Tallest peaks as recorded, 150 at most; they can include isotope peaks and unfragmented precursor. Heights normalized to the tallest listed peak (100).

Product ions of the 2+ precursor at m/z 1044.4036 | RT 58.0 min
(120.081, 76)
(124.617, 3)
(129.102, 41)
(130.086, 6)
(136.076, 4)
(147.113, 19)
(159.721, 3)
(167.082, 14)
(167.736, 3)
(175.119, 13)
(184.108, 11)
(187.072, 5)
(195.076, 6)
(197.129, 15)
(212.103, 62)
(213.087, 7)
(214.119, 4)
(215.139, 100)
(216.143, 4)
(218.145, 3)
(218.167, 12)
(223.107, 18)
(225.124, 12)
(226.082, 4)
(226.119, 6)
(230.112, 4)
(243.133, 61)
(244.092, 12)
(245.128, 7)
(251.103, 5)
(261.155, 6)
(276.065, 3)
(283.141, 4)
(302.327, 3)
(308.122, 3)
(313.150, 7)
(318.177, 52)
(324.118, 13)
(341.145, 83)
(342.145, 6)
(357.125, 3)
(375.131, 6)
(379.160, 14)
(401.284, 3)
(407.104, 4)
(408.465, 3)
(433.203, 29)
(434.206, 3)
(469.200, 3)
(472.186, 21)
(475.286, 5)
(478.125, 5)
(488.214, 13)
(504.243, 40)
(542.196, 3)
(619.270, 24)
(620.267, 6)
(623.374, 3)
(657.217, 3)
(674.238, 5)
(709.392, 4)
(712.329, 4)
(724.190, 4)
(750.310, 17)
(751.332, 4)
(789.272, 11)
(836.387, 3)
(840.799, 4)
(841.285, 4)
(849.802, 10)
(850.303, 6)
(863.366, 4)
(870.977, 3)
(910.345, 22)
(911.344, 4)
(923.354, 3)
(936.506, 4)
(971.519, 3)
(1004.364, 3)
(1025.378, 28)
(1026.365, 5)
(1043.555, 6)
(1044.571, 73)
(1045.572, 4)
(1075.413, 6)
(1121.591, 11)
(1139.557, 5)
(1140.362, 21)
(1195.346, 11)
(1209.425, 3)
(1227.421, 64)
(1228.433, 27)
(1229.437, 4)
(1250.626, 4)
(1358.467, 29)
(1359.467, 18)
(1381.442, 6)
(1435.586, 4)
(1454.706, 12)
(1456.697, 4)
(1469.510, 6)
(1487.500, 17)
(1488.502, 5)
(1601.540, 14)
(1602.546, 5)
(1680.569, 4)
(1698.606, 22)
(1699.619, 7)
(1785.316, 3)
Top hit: EIFPNQ[Deamidated]MSDDC[Carbamidomethyl]MDADGNK
Match probability: 90%
Alternative assignments: EIFPN[Deamidated]QMSDDC[Carbamidomethyl]MDADGNK (confidence 10%)
The doubt is over which residue is modified.
Modified residues: deamidation on Q6 and carbamidomethylation on C11; Precursor mass error: +0.4 ppm; Intensity explained: 71%; Bond coverage: 15 of 17; From protein: Beta-microseminoprotein (Msmb, O08540); Residues the ladder does not order: E1-I2, S8-D9
Matched peaks, taking the likeliest candidate: 120.081: imm F | 129.102: y1-H2O | 130.086: y1-NH3 | 147.113: y1 | 184.108: int. PN-CO | 187.072: int. DA | 212.103: int. PN | 215.139: a2 | 216.143: a2+i | 225.124: b2-H2O | 243.133: b2 | 244.092: int. NQ[Deamidated] | 245.128: int. FP | 261.155: y2 | 276.065: int. DC[Carbamidomethyl] | 318.177: y3 | 341.145: int. PNQ[Deamidated] | 342.145: int. PNQ[Deamidated]+i | 375.131: int. NQ[Deamidated]M | 407.104: int. DC[Carbamidomethyl]M | 433.203: y4 | 434.206: y4+i | 472.186: int. PNQ[Deamidated]M | 478.125: int. SDDC[Carbamidomethyl] | 488.214: int. FPNQ[Deamidated] | 504.243: y5 | 619.270: y6 | 620.267: y6+i | 712.329: b6-H2O | 750.310: y7 | 840.799: y15-H2O²⁺ | 841.285: y15-NH3²⁺ | 849.802: y15²⁺ | 850.303: y15²⁺+i | 910.345: y8 | 911.344: y8+i | 923.354: y16²⁺ | 1025.378: y9 | 1209.425: y11-H2O | 1227.421: y11 | 1228.433: y11+i | 1229.437: y11+2i | 1358.467: y12 | 1359.467: y12+i | 1469.510: b12 | 1487.500: y13 | 1488.502: y13+i | 1601.540: y14 | 1602.546: y14+i | 1680.569: y15-H2O | 1698.606: y15 | 1699.619: y15+i

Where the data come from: Sample source (organism): Mus musculus. Protein cleavage by trypsin. Mass spectrometer: Q Exactive. Fragmentation method: HCD.